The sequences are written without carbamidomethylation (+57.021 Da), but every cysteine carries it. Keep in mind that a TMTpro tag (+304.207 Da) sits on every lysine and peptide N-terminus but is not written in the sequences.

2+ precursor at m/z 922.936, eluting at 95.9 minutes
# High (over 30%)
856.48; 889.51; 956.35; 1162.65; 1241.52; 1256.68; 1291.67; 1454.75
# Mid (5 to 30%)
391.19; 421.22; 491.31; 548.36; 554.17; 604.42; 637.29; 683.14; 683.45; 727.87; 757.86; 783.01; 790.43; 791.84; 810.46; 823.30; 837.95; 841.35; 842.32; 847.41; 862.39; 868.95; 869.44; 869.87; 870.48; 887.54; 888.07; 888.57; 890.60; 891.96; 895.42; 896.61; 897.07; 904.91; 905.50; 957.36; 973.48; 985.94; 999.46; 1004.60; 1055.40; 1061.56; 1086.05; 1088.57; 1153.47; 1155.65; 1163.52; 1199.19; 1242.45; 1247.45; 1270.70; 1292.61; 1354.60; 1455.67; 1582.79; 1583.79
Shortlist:
1) WLWVDGTEYQED (0.99)
Modified residues: only the fixed ones; Molecular formula: C79[13C]7H118N16[15N]2O27; Theoretical neutral mass: 1843.8589 Da; Cleavages seen: 10 of 11; Protein match: ABC transporter sugar-binding protein (KY5_2552, A0A291Q707); Location: 318-329; Measured neutral mass: 1843.857 Da; Termini: one end was not made by the enzyme
Peak identities:
y3 +QED	391.19
y4 +Y	554.17
y5 +E	683.14
y7 +GT	841.35
y8 +D	956.35
y9 +V	1055.40
y10 +W	1241.52
y11 +L	1354.60
b1 +W	491.31
b2 +L	604.42
b3 +W	790.43
b4 +V	889.51
b5 +D	1004.60
b6 +G	1061.56
b7 +T	1162.65
b8 +E	1291.67
b9 +Y	1454.75
b10 +Q	1582.79
y7-H2O	823.30
b4 iso1	890.60
y8 iso1	957.36
b7 iso1	1163.52
y10 iso1	1242.45
b8 iso1	1292.61
b9 iso1	1455.67
b10 iso1	1583.79

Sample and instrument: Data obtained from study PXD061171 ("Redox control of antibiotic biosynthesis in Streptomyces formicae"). The sample under study is from Streptomyces formicae. The sample: material: whole-cell biomass; medium: SFM agar; time: 5 days growth. The proteins had been digested by trypsin. Precursors were fragmented using CID; instrument: Orbitrap Eclipse. Expect fragment mass errors of up to 0.5 m/z.